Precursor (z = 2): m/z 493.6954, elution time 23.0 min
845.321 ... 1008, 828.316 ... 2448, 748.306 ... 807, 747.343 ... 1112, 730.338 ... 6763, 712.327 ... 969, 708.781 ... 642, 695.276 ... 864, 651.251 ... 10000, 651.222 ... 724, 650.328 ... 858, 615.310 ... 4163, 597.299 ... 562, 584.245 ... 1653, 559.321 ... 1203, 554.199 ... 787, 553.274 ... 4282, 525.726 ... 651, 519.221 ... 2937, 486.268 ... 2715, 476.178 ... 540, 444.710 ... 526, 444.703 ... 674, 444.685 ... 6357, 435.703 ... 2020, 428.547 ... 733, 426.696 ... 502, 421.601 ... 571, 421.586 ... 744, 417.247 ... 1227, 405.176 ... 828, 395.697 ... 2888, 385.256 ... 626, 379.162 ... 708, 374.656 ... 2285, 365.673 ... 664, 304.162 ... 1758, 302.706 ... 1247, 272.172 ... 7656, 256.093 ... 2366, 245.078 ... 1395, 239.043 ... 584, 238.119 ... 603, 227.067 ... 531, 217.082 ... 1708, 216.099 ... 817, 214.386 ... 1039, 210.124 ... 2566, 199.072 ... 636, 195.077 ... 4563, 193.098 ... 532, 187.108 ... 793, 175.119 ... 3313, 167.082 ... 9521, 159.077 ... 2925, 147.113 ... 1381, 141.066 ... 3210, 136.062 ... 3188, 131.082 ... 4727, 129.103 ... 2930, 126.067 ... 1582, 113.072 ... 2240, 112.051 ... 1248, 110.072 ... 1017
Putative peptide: ASDS(ph)ELER (confidence 0.90); ASDES(ph)LER (confidence 0.10)
The peaks leave doubt about the order of one residue pair.
Molecular formula: C35H60N11O20P
Calculated monoisotopic mass: 985.3754 Da
Backbone bonds with an ion: 4 of 7
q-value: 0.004
From protein: Plectin (PLEC, Q15149)
Residues: 2038-2045
Stretches of unproven order: A1-S2, D3-E5
Fragment matches, taking the likeliest candidate:
845.321 ... 1008 = n/a, 828.316 ... 2448 = y6, 748.306 ... 807 = n/a, 747.343 ... 1112 = n/a, 730.338 ... 6763 = y6-H3PO4, 712.327 ... 969 = n/a, 708.781 ... 642 = n/a, 695.276 ... 864 = y5-H2O, 651.251 ... 10000 = n/a, 651.222 ... 724 = n/a, 650.328 ... 858 = n/a, 615.310 ... 4163 = y5-H3PO4, 597.299 ... 562 = n/a, 584.245 ... 1653 = n/a, 559.321 ... 1203 = n/a, 554.199 ... 787 = n/a, 553.274 ... 4282 = n/a, 525.726 ... 651 = n/a, 519.221 ... 2937 = n/a, 486.268 ... 2715 = n/a, 476.178 ... 540 = n/a, 444.710 ... 526 = n/a, 444.703 ... 674 = parent-H3PO4²⁺, 444.685 ... 6357 = n/a, 435.703 ... 2020 = n/a, 428.547 ... 733 = n/a, 426.696 ... 502 = n/a, 421.601 ... 571 = n/a, 421.586 ... 744 = n/a, 417.247 ... 1227 = y3, 405.176 ... 828 = n/a, 395.697 ... 2888 = n/a, 385.256 ... 626 = n/a, 379.162 ... 708 = n/a, 374.656 ... 2285 = n/a, 365.673 ... 664 = y6-H3PO4²⁺, 304.162 ... 1758 = y2, 302.706 ... 1247 = n/a, 272.172 ... 7656 = n/a, 256.093 ... 2366 = b3-H2O, 245.078 ... 1395 = n/a, 239.043 ... 584 = n/a, 238.119 ... 603 = n/a, 227.067 ... 531 = n/a, 217.082 ... 1708 = n/a, 216.099 ... 817 = n/a, 214.386 ... 1039 = n/a, 210.124 ... 2566 = n/a, 199.072 ... 636 = n/a, 195.077 ... 4563 = n/a, 193.098 ... 532 = n/a, 187.108 ... 793 = n/a, 175.119 ... 3313 = y1, 167.082 ... 9521 = n/a, 159.077 ... 2925 = b2, 147.113 ... 1381 = n/a, 141.066 ... 3210 = b2-H2O, 136.062 ... 3188 = n/a, 131.082 ... 4727 = a2, 129.103 ... 2930 = n/a, 126.067 ... 1582 = n/a, 113.072 ... 2240 = n/a, 112.051 ... 1248 = n/a, 110.072 ... 1017 = n/a

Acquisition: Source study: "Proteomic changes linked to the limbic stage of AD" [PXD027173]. The sample under study is from Homo sapiens. Sample details: material: brain tissue, hippocampal formation; clinical group: Alzheimer's disease (Braak stage III-IV); extract: Fe(III)-IMAC phosphopeptide enrichment. Protease for the digest: trypsin. Recorded with HCD fragmentation (instrument: Q Exactive HF).